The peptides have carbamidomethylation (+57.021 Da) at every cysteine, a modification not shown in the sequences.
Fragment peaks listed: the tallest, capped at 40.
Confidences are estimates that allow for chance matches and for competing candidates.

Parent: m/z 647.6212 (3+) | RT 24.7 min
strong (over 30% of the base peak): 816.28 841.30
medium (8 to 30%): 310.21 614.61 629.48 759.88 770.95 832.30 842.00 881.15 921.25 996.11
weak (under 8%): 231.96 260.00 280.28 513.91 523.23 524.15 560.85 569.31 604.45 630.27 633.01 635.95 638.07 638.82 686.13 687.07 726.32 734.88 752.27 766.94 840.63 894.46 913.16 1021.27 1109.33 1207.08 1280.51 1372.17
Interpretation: VCYFCANHIDHVDYK
How sure: almost certain, 99%
PTMs: only the fixed ones; Elemental formula: C86H121N23O25S2; Precursor mass error: +3.7 ppm; Share of listed intensity explained: 60%; Organism: Trichococcus patagoniensis; Precursor neutral mass: 1939.842 Da
Labelled peaks:
  260.00 b2+
  310.21 y2+
  513.91 y8++
  614.61 y14+++
  759.88 y12++
  816.28 b13++
  832.30 y13-H2O++
  841.30 y13++
  921.25 y14++
  1280.51 b10+

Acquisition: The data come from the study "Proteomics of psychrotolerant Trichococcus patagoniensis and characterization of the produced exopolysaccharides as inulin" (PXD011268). The sample originates from Trichococcus patagoniensis. Conditions of this sample: strain: DSM 18806T; material: cells; treatment: growth at 0 °C; extract: French press lysate, in-gel tryptic digest; fraction: gel slice d. The proteins underwent trypsin digestion. The instrument was LTQ Orbitrap, and the fragmentation method was CID. The fragment scans are low resolution (about ±0.5 m/z).